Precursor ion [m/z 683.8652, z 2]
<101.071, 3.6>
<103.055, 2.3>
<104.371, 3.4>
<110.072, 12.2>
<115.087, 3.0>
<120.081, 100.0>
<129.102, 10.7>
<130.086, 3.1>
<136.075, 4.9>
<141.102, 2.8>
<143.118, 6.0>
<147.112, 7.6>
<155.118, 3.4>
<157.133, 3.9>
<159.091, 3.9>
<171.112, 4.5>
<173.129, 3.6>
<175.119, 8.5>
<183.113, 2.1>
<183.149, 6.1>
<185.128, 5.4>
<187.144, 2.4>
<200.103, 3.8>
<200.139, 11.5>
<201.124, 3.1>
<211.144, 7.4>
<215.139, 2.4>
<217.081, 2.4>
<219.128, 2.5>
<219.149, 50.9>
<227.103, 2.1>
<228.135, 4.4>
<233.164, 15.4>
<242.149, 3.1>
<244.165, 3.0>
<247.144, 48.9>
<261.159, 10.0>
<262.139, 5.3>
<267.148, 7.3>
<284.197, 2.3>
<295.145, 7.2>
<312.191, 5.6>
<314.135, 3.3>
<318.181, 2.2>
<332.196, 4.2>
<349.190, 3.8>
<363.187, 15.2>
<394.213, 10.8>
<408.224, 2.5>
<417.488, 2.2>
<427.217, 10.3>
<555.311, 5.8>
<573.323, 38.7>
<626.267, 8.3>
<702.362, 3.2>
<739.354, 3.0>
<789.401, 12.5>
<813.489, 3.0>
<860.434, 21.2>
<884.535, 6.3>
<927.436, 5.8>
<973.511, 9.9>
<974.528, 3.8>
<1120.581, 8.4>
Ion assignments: 120.081 [imm F] | 129.102 [y1-H2O] | 130.086 [y1-NH3] | 147.112 [y1] | 157.133 [int. LA-CO] | 183.149 [int. PL-CO] | 185.128 [int. LA] | 187.144 [int. LT-CO] | 211.144 [int. PL] | 215.139 [int. LT] | 217.081 [int. SE] | 219.149 [a2] | 227.103 [int. EP] | 233.164 [int. FL-CO] | 247.144 [b2] | 261.159 [int. FL] | 262.139 [y2] | 267.148 [int. FF-CO] | 295.145 [int. FF] | 312.191 [int. PLT] | 314.135 [int. SEP] | 332.196 [int. FLA] | 363.187 [y3] | 394.213 [b3] | 427.217 [int. SEPL] | 555.311 [y5-H2O] | 573.323 [y5] | 702.362 [y6] | 789.401 [y7] | 860.434 [y8] | 973.511 [y9] | 1120.581 [y10]
Peptide call: VFFLASEPLTDK (almost certain)
PTMs: none | Calculated mass: 1365.7180 Da | Error: -1.6 ppm | Bonds covered: 9 of 11 | Protein: Receptor family ligand-binding protein (L490_1548, A0ABR4R950) | Location: 120-131 | Taxon: Bordetella bronchiseptica | Residues the ladder does not order: V1-F2, P8-L9

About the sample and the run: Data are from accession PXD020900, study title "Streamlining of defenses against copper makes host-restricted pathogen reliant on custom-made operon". Source species: Bordetella bronchiseptica. Experimental condition: material: cells; medium: Stainer-Scholte medium. Enzyme used for proteolysis: trypsin. Mass spectrometer used: Q Exactive.